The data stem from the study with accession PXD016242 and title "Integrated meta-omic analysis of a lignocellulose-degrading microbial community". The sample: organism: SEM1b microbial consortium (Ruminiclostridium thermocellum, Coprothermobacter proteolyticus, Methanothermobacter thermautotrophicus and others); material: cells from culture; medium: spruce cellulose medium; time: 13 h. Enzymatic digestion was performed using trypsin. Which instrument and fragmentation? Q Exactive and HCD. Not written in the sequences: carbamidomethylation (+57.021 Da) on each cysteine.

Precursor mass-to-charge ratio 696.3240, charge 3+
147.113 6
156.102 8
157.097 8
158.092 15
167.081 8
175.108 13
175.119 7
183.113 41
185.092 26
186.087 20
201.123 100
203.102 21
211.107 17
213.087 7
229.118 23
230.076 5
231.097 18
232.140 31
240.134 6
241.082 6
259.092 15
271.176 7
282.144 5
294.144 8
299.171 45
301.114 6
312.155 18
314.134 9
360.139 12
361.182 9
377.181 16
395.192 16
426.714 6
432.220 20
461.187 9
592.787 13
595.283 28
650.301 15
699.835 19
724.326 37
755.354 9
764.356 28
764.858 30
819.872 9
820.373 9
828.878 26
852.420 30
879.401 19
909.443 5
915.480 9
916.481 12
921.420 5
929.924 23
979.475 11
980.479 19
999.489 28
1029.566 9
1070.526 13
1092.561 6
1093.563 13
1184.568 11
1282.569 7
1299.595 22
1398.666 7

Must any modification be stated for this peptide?
Yes. Reportable: deamidation on N8.

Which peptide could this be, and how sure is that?
EVTTEEVN[Deamidated]NAFKEYAEGR
Confidence: near certain
Lower-ranked matches: n/a

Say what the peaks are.
201.123 is a2+ | 724.326 is y6+ | 232.140 is y2+ | 852.420 is y7+ | 764.858 is y13++ isotope | 764.356 is y13++ | 595.283 is y5+ | 999.489 is y8+ | 828.878 is y14++ | 185.092 is TT-H2O internal | 229.118 is b2+ | 929.924 is y16++ | 1299.595 is y11+ | 203.102 is TT internal | 186.087 is NA internal | 432.220 is y4+ | 699.835 is y12++ | 879.401 is y15++ | 312.155 is b3-H2O+ | 231.097 is TE internal | 211.107 is b2-H2O+ | 158.092 is y1-NH3+ | 650.301 is y11++ | 259.092 is EE internal | 1070.526 is y9+ | 592.787 is y10++ | 175.108 is TT-CO internal | 360.139 is TEE internal | 1184.568 is y10+ | 361.182 is y3+ | 755.354 is y13-H2O++ | 461.187 is TTEE internal | 1398.666 is y12+ | 1282.569 is y11-NH3+ | 175.119 is y1+ | 213.087 is TE-H2O internal | 301.114 is N[Deamidated]NA internal | 241.082 is EE-H2O internal | 426.714 is y7++ | 230.076 is N[Deamidated]N internal | 921.420 is y16-NH3++

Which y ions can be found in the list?
y1, y2, y3, y4, y5, y6, y7, y8, y9, y10, y11, y12, y13, y14, y15 and y16.

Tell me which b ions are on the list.
b2.

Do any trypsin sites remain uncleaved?
It contains 1, located after K12.

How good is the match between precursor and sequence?
The calculated m/z equals 696.3236; accordingly, the error equals +0.5 ppm.